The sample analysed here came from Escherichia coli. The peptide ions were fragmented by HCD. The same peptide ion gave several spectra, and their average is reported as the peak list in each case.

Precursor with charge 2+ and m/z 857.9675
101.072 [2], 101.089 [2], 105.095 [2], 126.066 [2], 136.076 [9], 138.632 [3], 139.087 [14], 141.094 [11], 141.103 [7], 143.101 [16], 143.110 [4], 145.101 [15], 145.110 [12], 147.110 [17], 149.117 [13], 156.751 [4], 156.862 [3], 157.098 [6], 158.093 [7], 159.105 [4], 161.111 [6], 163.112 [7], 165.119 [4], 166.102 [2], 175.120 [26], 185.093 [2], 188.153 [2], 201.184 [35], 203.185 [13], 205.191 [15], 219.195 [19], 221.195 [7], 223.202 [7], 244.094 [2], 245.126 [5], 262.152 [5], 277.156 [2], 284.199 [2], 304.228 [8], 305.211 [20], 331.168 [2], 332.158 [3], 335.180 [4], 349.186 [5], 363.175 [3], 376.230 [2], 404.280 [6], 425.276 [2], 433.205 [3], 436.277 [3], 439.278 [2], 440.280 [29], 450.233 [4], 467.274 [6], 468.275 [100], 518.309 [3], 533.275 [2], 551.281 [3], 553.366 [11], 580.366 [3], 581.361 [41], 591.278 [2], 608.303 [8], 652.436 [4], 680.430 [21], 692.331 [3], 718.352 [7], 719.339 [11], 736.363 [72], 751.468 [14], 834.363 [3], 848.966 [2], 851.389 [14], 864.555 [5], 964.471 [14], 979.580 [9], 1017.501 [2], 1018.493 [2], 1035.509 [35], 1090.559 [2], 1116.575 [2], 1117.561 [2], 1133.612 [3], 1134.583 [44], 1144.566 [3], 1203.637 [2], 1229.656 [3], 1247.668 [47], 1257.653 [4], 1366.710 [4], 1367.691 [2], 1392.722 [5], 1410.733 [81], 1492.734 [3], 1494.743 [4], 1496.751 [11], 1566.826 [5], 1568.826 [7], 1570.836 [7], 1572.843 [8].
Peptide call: [+304.2054]-YIVALDQGTTSSR (confidence 99%)
Theoretical neutral mass: 1713.9204 Da; Explained intensity: 57%; Bonds covered: 12 of 12; Source protein: Glycerol kinase (glpK, P0A6F3); Stretches of unproven order: none
Matched peaks:
- b1, 468.275
- y7, 736.363
- y12, 1247.668
- y11, 1134.583
- b2, 581.361
- y10, 1035.509
- a1, 440.280
- y1, 175.120
- b3, 680.430
- whole tag, 305.211
- y8, 851.389
- y9, 964.471
- b4, 751.468
- a2, 553.366
- y7-17, 719.339
- b6, 979.580
- imm. Y, 136.076
- y6, 608.303
- y1-17, 158.093
- y7-18, 718.352
- y2-17, 245.126
- b5, 864.555
- y2, 262.152
- y3, 349.186
- y4, 450.233
- a3, 652.436
- y3-17, 332.158
- y12-18, 1229.656
- y4-17, 433.205
- y8-17, 834.363
- y5, 551.281
- parent-18^2, 848.966
- int(DQ), 244.094
- y5-18, 533.275
- y10-17, 1018.493
- y11-17, 1117.561
- y10-18, 1017.501
- imm. Q, 101.072
- int(IVA), 284.199
- y11-18, 1116.575
- y6-17, 591.278